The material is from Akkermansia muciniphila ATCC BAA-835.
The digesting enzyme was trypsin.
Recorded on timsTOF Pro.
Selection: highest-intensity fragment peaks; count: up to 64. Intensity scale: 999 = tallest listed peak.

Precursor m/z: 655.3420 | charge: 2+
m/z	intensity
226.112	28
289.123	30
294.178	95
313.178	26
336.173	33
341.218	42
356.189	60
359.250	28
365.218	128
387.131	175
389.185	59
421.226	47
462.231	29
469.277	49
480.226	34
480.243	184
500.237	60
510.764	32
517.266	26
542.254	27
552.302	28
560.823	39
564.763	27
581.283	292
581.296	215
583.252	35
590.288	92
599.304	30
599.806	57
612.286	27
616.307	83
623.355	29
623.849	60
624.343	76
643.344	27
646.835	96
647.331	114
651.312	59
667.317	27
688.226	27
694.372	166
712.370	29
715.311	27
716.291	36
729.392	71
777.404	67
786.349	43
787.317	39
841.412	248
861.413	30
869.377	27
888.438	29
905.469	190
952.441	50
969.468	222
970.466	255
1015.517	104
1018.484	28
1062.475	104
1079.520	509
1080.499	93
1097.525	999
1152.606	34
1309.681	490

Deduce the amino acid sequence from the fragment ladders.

The precursor appears at m/z 655.3420 with charge 2+; its neutral mass is 1308.669 Da.

y-ion ladder, read starting at the C-terminus, from H2O plus a proton (19.018):
y2 294.178: +275.160 = a gap that fits F + K (order open)
y3 365.218: +71.040 = A
y4 480.243: +115.025 = D
y5 581.296: +101.053 = T
y6 694.372: +113.076 = L/I
y7 841.412: +147.040 = M(+15.99)
y8 969.468: +128.056 = Q
y9 1097.525: +128.057 = Q
Spacing between the final y ion and MH+: 212.15 = a gap that fits L/I + V (order open)

b-ion ladder, read starting at the N-terminus, from a single proton (1.007):
b(n) 341.218: +340.211 = a gap (residues unknown)
b(n) 469.277: +128.059 = Q
b(n) 616.307: +147.030 = M(+15.99)
b(n) 729.392: +113.085 = L/I

Sequence with mass gaps: <212.15>QQM(ox)LTDA<275.160>. Read L as L or I.

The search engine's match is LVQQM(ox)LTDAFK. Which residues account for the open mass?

LV accounts for the 212.15 gap (calc. 212.152).
FK accounts for the 275.160 gap (calc. 275.163).
Its calculated mass is 1308.675 Da, and the precursor gives 1308.669.

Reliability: almost certain
Ion assignments:
1097.525: y9
1079.520: y9-H2O
1309.681: precursor
970.466: y8 isotope
841.412: y7
969.468: y8
581.296: y5
905.469: y8-CH4SO
480.243: y4
694.372: y6
365.218: y3
647.331: precursor-NH3++ isotope
646.835: precursor-NH3++
294.178: y2
1080.499: y9-NH3
590.288: y10-NH3++
616.307: b5
729.392: b6
356.189: int. VQQ
389.185: int. QM(ox)L
952.441: y8-NH3
469.277: b4
341.218: b3
712.370: b6-NH3
462.231: y4-H2O